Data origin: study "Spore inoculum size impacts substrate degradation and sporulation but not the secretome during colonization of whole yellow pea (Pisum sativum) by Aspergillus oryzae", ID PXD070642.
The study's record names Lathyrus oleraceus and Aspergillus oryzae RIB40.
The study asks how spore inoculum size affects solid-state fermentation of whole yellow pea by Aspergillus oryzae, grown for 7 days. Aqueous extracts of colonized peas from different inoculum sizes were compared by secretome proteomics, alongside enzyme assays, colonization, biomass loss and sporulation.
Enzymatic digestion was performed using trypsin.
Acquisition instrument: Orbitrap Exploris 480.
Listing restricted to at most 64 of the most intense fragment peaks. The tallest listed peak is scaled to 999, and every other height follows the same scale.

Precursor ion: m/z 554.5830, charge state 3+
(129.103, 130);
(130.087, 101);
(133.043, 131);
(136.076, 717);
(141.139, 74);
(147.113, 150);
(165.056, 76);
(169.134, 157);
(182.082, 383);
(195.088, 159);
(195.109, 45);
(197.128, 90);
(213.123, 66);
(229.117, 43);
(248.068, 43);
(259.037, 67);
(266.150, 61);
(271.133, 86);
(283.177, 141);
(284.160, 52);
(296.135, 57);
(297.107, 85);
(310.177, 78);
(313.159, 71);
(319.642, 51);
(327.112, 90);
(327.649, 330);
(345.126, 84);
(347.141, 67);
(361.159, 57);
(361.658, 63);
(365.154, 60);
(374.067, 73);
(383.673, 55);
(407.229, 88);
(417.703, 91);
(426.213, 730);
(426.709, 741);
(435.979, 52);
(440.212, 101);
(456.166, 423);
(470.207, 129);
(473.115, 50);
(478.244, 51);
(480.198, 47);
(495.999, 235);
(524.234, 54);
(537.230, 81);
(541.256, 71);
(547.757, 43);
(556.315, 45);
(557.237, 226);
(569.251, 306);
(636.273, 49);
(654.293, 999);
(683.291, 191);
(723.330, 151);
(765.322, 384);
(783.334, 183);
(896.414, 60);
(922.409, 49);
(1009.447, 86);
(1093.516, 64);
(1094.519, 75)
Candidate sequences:
1. HGTC[Carbamidomethyl]INT[Dehydrated]IEPSC[Carbamidomethyl]YK [0.90]
Calculated mass: 1660.7338 Da
Error: -4.0 ppm
Neutral mass: 1660.727 Da
Ion assignments:
y1-H2O 129.103
y1-NH3 130.087
Imm-C(cam) 133.043
Imm-Y 136.076
y1 147.113
int T[Dehydrated]I-CO 169.134
b2 195.088
int T[Dehydrated]I 197.128
b3 296.135
y2 310.177
y5++ 327.649
b7++ 383.673
b8++ 440.212
b4 456.166
y3 470.207
a5 541.256
y4 557.237
b5 569.251
y5 654.293
b6 683.291
y6-H2O 765.322
y6 783.334
y7 896.414